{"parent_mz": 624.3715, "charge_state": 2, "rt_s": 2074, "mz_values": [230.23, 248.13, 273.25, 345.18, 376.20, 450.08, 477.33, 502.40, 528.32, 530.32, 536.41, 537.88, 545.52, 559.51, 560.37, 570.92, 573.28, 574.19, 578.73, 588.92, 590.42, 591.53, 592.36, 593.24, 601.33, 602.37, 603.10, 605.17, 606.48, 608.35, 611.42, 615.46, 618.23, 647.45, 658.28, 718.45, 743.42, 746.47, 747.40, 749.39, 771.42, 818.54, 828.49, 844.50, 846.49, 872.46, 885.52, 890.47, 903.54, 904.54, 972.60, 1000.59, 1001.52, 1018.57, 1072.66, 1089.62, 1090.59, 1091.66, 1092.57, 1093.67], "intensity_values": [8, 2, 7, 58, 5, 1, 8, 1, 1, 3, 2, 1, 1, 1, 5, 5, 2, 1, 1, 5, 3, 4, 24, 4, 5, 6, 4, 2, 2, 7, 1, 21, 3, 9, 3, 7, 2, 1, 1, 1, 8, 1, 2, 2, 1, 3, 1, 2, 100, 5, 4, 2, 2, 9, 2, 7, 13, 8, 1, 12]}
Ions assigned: y_1 +K(tmt) (376.20); y_2 +T (477.33); y_3 +I (590.42); y_4 +G (647.45); y_5 +A (718.45); y_7 +GQ (903.54); b_1 +(tmt)-N(deam) (345.18); b_3 +GQ (530.32); b_4 +A (601.33); b_5 +G (658.28); b_6 +I (771.42); b_7 +T (872.46); y_6-H2O (828.49); a_6 (743.42); prec-H2O++ (615.46); y_7 13C (904.54)
Call: (tmt)-N(deam)GQAGITK(tmt) (99%)
Theoretical neutral mass: 1246.7287 Da | Mass error: -0.2 ppm | Matched intensity: 59% | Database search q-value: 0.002 | Protein's organism: Homo sapiens

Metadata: The sample originates from Homo sapiens. Proteolysis: trypsin. Mass spectrometer Orbitrap Fusion Lumos, fragmentation CID. Fragment masses are of low resolution, good to about 0.5 m/z.